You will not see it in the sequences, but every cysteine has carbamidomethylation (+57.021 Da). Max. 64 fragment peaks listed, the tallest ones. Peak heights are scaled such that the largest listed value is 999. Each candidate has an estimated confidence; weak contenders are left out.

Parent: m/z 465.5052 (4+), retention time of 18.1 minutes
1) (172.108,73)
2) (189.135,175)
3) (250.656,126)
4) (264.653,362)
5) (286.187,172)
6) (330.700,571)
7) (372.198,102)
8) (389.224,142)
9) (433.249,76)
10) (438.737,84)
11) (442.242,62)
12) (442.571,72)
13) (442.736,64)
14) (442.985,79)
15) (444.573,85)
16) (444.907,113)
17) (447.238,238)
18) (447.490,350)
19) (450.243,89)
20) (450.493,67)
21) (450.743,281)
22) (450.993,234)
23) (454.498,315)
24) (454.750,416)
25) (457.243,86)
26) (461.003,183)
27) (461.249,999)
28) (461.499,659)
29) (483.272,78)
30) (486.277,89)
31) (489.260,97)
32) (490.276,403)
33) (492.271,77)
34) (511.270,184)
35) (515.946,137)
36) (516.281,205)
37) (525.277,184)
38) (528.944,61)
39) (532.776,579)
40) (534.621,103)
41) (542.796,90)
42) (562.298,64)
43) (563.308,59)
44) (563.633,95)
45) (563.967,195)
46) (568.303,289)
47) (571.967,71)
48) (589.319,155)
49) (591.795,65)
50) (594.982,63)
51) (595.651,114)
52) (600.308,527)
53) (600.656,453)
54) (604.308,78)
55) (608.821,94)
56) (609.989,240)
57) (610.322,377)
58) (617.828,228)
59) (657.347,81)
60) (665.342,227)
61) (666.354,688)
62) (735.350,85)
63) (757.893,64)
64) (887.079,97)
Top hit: RTNRPGISTTDR[+14.0157]GFPR[+14.0157]
Confidence in the match: 90%
Runners-up: none found
Molecular formula: C78H131N29O24
Calculated monoisotopic mass: 1857.9922 Da
Intensity explained: 61%
Matched peaks: 172.108 = y1-NH3, 189.135 = y1, 264.653 = b4^2, 286.187 = y2, 330.700 = y5^2, 372.198 = b3, 389.224 = b7-H2O^2, 438.737 = y7^2, 444.573 = y12^3, 444.907 = y12^3 13C, 457.243 = b12^3, 461.003 = precursor-H2O^4, 461.249 = precursor-NH3^4, 461.499 = precursor-NH3^4 13C, 489.260 = y8^2, 490.276 = y4, 492.271 = b9^2, 511.270 = b4-NH3, 525.277 = b14^3, 532.776 = y9^2, 534.621 = y14^3, 542.796 = b10^2, 568.303 = y15^3, 589.319 = y10^2, 591.795 = b11-NH3^2, 600.308 = b11^2, 608.821 = y11-H2O^2, 617.828 = y11^2, 657.347 = y12-H2O^2, 665.342 = b6-NH3, 666.354 = y12^2

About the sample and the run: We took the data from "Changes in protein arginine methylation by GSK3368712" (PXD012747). The sample is from Homo sapiens. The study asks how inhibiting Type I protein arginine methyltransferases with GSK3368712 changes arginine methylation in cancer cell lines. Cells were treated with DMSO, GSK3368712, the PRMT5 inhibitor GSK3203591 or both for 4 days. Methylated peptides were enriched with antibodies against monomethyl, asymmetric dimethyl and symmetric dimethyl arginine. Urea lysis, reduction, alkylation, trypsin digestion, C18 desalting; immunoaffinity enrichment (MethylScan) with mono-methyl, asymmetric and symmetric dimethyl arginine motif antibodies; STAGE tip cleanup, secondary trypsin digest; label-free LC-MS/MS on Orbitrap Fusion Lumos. Proteins were subjected to digestion with trypsin. For these spectra the fragmentation method was HCD.